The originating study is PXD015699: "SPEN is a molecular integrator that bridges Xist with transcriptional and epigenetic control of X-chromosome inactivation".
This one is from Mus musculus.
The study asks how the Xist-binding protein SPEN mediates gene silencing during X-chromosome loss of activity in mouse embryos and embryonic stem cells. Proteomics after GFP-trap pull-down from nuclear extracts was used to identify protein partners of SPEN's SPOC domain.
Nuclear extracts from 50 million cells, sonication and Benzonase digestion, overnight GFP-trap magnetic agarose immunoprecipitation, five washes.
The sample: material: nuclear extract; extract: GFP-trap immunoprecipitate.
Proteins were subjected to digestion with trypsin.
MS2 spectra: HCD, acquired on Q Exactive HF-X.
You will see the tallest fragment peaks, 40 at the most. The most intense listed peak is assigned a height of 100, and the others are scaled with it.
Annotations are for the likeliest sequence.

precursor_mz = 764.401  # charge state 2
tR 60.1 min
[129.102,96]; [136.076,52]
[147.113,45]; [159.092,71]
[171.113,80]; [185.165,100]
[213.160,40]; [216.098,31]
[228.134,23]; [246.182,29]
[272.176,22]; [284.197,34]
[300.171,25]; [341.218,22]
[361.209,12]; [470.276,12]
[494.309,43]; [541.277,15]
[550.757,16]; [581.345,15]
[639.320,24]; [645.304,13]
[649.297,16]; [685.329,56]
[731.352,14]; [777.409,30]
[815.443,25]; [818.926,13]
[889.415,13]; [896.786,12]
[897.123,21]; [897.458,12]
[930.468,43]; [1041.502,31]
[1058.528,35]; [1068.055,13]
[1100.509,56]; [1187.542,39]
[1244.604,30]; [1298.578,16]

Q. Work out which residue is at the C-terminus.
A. Residue: lysine (K).

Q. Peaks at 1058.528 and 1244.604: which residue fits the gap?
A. Spacing 186.076 -> tryptophan (W), residue mass 186.079.

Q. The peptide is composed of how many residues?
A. 13 residues long.

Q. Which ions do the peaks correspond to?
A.
147.11  y1 +K
494.31  y4 +PHL
581.35  y5 +S
815.44  y7 +SF
930.47  y8 +D
1058.53  y9 +Q
1244.60  y10 +W
171.11  b2 +AV
284.20  b3 +L
470.28  b4 +W
129.10  y1-H2O
1041.50  y9-NH3
159.09  Imm-W

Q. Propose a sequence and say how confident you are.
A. AVLWQDSFSPHLK
Est. probability: 0.99
Alternative assignments: none

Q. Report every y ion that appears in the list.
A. y1, y4, y5, y7, y8, y9 and y10.

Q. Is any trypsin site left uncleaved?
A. Missed cleavages: none.